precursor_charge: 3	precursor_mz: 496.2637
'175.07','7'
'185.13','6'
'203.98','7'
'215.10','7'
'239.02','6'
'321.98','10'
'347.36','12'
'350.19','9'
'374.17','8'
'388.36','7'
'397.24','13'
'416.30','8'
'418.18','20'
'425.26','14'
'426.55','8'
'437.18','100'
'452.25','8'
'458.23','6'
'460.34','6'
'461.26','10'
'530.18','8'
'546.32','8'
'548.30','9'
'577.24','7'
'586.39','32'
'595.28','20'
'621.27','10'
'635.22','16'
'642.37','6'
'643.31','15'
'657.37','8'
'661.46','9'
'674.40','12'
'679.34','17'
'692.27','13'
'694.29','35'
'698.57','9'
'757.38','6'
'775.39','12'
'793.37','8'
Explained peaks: 374.17 -> y4; 461.26 -> y5; 548.30 -> y6; 635.22 -> y7; 692.27 -> y8; 793.37 -> y9; 239.02 -> b2; 425.26 -> b3; 595.28 -> b5; 694.29 -> b6; 426.55 -> b8²⁺; 642.37 -> b13²⁺; 530.18 -> y6-H2O; 775.39 -> y9-H2O; 388.36 -> y9-H2O²⁺; 397.24 -> y9²⁺ or a3
Best candidate: THWGLVTGSSSGIGK
Reliability: very high
Other possibilities: -
Modifications: none | Molecular formula: C65H103N19O21 | Calculated monoisotopic mass: 1485.7576 Da | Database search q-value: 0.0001 | Order not fixed by the main ion series: T1-H2, G4-L5, G12-I13, G14-K15

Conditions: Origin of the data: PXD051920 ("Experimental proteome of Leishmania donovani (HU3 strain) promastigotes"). Sampled organism(s): Leishmania donovani. Digestion was done with trypsin. Acquisition instrument: LTQ Orbitrap Velos. Expect fragment mass errors of up to 0.5 m/z.